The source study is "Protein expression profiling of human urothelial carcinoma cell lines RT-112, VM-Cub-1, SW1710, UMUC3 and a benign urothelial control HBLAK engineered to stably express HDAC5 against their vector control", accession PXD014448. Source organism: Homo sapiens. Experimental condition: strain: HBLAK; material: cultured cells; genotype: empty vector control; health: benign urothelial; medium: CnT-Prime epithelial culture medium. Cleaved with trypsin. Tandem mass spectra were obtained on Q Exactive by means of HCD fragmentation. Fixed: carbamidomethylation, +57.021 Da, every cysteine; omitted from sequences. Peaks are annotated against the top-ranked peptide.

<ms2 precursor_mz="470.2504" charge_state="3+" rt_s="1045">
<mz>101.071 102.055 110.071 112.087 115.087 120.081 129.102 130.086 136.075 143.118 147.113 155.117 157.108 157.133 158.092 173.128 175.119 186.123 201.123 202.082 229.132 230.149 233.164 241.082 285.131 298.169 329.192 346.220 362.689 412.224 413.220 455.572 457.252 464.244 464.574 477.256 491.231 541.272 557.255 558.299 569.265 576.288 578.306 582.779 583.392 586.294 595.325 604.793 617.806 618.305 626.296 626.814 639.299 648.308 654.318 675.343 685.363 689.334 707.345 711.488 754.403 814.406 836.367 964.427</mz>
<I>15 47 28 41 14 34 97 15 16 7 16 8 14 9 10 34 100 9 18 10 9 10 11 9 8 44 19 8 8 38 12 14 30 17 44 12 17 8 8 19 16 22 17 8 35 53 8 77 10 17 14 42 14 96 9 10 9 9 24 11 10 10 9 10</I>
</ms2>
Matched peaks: 175.119 is y1, 595.325 is y4, 298.169 is y4^2+, 362.689 is y5^2+, 412.224 is y6^2+, 576.288 is y9^2+, 626.814 is y10^2+, 329.192 is b3, 457.252 is b4, 229.132 is b4^2+, 586.294 is b5, 685.363 is b6, 814.406 is b7, 617.806 is b10^2+, 157.108 is y1-18, 158.092 is y1-17, 477.256 is y3-17, 578.306 is y4-17, 707.345 is y5-17, 618.305 is y10-17^2+, 569.265 is b5-17, 558.299 is a5, 464.244 is precursor-18^3+, 464.574 is precursor-17^3+, 101.071 is immonium Q, 102.055 is immonium E, 112.087 is immonium R-17, 136.075 is immonium Y
Potential peptides: {"RTAQEVETYRR": "90%"}
Calculated mass: 1407.7219 Da; Error: +5.3 ppm; Intensity explained: 50%; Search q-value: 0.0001; Protein match: Probable ATP-dependent RNA helicase DDX5 (DDX5, P17844); Residues: 68-78; Taxon: Homo sapiens